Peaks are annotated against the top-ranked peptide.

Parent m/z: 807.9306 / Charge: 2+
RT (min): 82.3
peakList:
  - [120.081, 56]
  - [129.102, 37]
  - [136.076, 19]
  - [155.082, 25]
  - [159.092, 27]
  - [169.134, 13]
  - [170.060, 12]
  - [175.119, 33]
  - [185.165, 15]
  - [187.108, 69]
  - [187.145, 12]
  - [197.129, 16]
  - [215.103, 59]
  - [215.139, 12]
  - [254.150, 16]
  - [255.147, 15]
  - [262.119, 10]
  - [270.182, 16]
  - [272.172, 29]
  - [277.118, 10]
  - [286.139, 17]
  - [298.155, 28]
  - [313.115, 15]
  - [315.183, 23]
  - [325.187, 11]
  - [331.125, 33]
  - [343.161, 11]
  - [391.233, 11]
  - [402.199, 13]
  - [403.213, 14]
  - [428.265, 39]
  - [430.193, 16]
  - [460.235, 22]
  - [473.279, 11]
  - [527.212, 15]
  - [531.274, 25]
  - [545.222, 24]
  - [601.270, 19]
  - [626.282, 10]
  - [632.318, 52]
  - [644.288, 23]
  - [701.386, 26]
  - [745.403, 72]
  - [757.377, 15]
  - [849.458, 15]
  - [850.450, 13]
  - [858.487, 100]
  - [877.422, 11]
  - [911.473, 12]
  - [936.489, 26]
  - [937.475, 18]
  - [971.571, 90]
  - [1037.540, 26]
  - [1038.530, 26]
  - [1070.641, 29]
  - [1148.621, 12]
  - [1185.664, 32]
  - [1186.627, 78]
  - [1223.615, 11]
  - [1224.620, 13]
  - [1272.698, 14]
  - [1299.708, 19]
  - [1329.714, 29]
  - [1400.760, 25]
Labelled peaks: [(175.12, "y1+"), (272.17, "y2+"), (403.21, "y3+"), (460.24, "y4+"), (531.27, "y5+"), (632.32, "y6+"), (745.40, "y7+"), (858.49, "y8+"), (971.57, "y9+"), (1070.64, "y10+"), (1185.66, "y11+"), (1272.70, "y12+"), (1329.71, "y13+"), (1400.76, "y14+"), (215.10, "b2+"), (286.14, "b3+"), (343.16, "b4+"), (430.19, "b5+"), (545.22, "b6+"), (644.29, "b7+"), (757.38, "b8+"), (255.15, "y2-NH3+"), (527.21, "b6-H2O+"), (626.28, "b7-H2O+"), (187.11, "a2+"), (402.20, "a5+"), (187.15, "IT-CO internal"), (197.13, "IT-H2O internal"), (215.14, "IT internal"), (331.13, "AGSD internal")]
Match: DVAGSDVIIITAGMPR, near certain
Modified residues: none | Elemental formula: C69H119N19O23S | Theoretical neutral mass: 1613.8447 Da | Intensity explained: 56% | Bond coverage: 14 of 15 | Neutral mass: 1613.847 Da

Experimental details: The analysed material came from Myxococcus xanthus DK 1622. Sample conditions: strain: DK1622 derivative. Peptides were generated by digestion with trypsin. The instrument in this experiment was Q Exactive.